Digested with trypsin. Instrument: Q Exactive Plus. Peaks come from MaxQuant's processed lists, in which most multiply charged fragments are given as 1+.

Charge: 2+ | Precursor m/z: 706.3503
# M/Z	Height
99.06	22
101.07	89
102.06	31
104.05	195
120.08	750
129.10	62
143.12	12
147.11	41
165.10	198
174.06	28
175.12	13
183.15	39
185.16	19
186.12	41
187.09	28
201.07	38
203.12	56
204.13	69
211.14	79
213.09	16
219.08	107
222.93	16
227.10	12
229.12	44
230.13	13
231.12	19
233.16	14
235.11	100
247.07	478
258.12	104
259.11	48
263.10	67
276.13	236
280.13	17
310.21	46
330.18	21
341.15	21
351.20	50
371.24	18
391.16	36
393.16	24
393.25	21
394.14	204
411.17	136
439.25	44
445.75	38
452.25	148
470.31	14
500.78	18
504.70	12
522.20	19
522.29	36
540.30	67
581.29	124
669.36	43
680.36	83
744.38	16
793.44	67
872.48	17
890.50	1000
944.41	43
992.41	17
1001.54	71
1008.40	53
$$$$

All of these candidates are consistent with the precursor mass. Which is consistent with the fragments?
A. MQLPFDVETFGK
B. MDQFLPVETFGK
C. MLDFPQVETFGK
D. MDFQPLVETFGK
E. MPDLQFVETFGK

D, sequence MDFQPLVETFGK. Matches among the b and y ions: 6 for A, 10 for B, 6 for C, 12 for D and 6 for E.

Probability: 99%
Interpreted peaks: Q immonium 101.07, E immonium 102.06, M immonium 104.05, F immonium 120.08, y1-H2O+ 129.10, y1+ 147.11, internal PL-CO 183.15, y2-H2O+ 186.12, y2+ 204.13, internal PL 211.14, a2+ 219.08, internal VE 229.12, internal DF-CO 235.11, b2+ 247.07, internal DF 263.10, internal FQ 276.13, internal PLV 310.21, y3+ 351.20, internal DFQ 391.16, b3+ 394.14, internal PLVE 439.25, y8++ 445.75, y4+ 452.25, y9-H2O++ 500.78, b4+ 522.20, internal PLVET 540.30, y5+ 581.29, y6+ 680.36, y7+ 793.44, y8-H2O+ 872.48, y8+ 890.50, y9-NH3+ 1001.54